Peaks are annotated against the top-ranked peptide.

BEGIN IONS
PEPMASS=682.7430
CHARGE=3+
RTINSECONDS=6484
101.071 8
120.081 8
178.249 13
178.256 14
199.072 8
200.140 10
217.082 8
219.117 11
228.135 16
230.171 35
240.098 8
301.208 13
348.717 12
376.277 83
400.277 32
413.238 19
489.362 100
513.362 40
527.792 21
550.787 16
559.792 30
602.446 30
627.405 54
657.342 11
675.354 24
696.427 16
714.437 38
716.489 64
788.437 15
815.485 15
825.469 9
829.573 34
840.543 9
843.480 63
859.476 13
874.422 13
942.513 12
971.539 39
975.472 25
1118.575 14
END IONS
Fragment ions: 376.277: y_1 | 489.362: y_2 | 602.446: y_3 | 716.489: y_4 | 829.573: y_5 | 301.208: b_1 | 400.277: b_2 | 513.362: b_3 | 627.405: b_4 | 714.437: b_5 | 843.480: b_6 | 971.539: b_7 | 1118.575: b_8 | 696.427: b_5-H2O | 825.469: b_6-H2O | 815.485: a_6 | 199.072: internal SE-H2O | 200.140: internal LN-CO | 217.082: internal SE | 228.135: internal LN | 101.071: imm Q | 230.171: whole tag
Leading candidate: (tmt)-AVLNSEQM(ox)VLNIIK(tmt)
Confidence in the match: 99%
Other possibilities: n/a
Modified residues: a TMT 6/10/11-plex tag on the N-terminus, oxidation on M8 and a TMT 6/10/11-plex tag on K14; Chemical formula: C85[13C]8H162N20[15N]2O26S; Precursor error: +5.4 ppm; Share of listed intensity explained: 73%; Bond coverage: 13 of 13; Source protein: DNA gyrase subunit A (gyrA, B8FXX1); Residues: 458-471; Residues whose order the peaks leave open: none
Likely interfering peptide: (tmt)-ESQTLATITFQNYFR (3+, m/z 683.36): 675.354: b_4 | 788.437: b_5 | 859.476: b_6 | 874.422: y_6 | 975.472: y_7

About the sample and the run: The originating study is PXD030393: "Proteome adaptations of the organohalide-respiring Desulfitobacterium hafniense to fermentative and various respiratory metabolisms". The sample is from Desulfitobacterium hafniense DCB-2. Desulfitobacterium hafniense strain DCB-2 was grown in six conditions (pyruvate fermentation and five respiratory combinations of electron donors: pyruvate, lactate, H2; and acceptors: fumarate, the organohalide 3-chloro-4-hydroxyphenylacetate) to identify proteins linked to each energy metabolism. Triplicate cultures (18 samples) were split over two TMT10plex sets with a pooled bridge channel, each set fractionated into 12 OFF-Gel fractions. Conditions of this sample: strain: DCB-2; material: cells; extract: OFF-Gel peptide fraction; fraction: 05. Digestion enzyme: trypsin. Acquisition: HCD on Orbitrap Fusion Lumos.